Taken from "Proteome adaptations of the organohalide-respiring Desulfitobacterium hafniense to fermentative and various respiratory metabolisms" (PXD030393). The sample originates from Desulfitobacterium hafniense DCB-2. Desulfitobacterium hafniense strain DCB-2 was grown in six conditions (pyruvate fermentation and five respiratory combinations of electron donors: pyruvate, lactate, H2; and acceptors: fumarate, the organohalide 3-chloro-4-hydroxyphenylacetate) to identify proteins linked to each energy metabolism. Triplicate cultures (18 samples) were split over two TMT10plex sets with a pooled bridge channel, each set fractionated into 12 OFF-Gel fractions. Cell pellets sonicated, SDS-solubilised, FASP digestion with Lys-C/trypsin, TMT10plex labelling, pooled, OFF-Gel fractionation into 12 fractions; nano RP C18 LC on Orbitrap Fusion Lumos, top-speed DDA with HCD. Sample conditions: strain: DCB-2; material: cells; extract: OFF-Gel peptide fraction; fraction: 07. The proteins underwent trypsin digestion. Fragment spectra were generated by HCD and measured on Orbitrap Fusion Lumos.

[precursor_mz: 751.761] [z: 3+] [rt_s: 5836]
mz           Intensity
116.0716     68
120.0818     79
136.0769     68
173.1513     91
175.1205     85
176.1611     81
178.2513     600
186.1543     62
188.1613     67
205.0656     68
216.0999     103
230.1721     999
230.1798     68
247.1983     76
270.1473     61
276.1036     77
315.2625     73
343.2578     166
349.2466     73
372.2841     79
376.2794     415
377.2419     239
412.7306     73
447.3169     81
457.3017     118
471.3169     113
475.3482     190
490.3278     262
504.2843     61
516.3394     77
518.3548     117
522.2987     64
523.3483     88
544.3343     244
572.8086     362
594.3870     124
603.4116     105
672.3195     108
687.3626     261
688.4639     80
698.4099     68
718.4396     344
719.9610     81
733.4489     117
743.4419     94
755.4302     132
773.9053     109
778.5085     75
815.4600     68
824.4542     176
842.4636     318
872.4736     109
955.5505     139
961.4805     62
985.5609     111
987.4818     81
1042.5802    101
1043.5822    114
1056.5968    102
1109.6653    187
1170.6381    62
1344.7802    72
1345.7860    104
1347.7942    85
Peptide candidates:
* (+229.16)-H(+15.99)SSDK(+229.16)DPFSALAFK(+229.16) - 70%
* something else - 30%
Neutral mass: 2252.261 Da
Annotated peaks:
ion	m/z
imm. F	120.08
intact tag	230.17
b3-H2O(2+)	270.15
y1	376.28
y2	523.35
b6(2+)	572.81
y3	594.39
b4	672.32
b10(2+)	773.91
y5	778.51
y8	1109.67